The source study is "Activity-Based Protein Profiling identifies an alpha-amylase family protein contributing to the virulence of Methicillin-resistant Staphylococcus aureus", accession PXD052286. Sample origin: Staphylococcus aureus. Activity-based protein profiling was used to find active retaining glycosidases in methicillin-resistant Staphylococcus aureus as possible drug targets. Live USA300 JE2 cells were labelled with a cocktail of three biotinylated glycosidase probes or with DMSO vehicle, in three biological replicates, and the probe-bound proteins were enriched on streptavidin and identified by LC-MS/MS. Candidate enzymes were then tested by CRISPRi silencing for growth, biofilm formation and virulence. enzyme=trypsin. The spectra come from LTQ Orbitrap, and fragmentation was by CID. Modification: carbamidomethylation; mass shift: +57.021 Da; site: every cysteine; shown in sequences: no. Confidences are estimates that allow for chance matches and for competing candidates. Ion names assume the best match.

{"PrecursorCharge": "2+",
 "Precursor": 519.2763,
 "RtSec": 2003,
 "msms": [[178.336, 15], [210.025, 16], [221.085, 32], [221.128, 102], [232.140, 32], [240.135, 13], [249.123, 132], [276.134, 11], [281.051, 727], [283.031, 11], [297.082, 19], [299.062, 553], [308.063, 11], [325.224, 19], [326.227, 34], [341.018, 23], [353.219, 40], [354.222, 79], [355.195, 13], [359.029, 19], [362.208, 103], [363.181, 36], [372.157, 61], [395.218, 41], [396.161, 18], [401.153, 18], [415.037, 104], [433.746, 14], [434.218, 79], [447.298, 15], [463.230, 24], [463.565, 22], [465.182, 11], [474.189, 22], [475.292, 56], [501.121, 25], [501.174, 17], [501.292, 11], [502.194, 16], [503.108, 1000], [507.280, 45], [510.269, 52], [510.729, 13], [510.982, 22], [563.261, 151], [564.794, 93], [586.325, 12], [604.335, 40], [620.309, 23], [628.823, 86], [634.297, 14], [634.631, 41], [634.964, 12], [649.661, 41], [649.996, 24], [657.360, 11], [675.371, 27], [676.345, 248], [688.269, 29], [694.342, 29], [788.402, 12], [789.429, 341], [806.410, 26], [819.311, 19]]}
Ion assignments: 232.140 [y2], 363.181 [y3], 434.218 [y4], 563.261 [y5], 676.345 [y6], 789.429 [y7], 395.218 [y7++], 249.123 [b2], 362.208 [b3], 475.292 [b4], 604.335 [b5], 675.371 [b6], 806.410 [b7], 586.325 [b5-H2O], 657.360 [b6-H2O], 788.402 [b7-H2O], 221.128 [a2], 447.298 [a4], 510.269 [precursor-H2O++]
Best hit: TFIIEAMGR, firm
Modified residues: none | Theoretical neutral mass: 1036.5376 Da | Share of listed intensity explained: 30% | Backbone bonds with an ion: 6 of 8 | Organism: Staphylococcus aureus | Measured neutral mass: 1036.538 Da | Order not fixed by the main ion series: T1-F2, G8-R9